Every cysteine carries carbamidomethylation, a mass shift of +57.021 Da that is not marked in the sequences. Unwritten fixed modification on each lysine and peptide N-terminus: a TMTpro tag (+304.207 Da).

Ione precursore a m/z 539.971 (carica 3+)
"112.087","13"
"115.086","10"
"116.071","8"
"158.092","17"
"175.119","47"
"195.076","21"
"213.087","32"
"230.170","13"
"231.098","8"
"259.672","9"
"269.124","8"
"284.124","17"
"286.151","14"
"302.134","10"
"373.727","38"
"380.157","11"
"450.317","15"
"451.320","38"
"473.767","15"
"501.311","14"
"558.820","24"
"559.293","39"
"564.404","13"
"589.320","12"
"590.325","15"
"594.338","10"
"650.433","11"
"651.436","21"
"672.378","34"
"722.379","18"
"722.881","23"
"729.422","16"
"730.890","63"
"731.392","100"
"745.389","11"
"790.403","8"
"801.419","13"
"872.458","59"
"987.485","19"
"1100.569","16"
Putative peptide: GRLDAELGAQQR, probability 0.99
Mods: only the fixed ones | Formula: C61[13C]7H117N21[15N]2O22 | Calculated mass: 1616.8919 Da | Intensity explained: 45% | From protein: Synemin (SYNM, O15061) | Species: Homo sapiens | Measured neutral mass: 1616.891 Da | Stretches of unproven order: G1-R2
Peak identities:
mz,ion
112.087,immonium R-NH3
158.092,y(1)-NH3
175.119,y(1)
259.672,b(2)²⁺
286.151,y(2)-NH3
373.727,b(4)²⁺
473.767,b(6)²⁺
501.311,b(2)-NH3
558.820,b(8)²⁺
559.293,y(5)
594.338,b(9)²⁺
672.378,y(6)
729.422,b(4)-NH3
801.419,y(7)
872.458,y(8)
987.485,y(9)
1100.569,y(10)

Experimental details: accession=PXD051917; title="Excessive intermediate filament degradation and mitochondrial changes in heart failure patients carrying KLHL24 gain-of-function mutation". In terms of species, the sample is from Homo sapiens. Enzyme used for proteolysis: trypsin. Spectra were acquired by HCD fragmentation; the instrument was Orbitrap Exploris 480.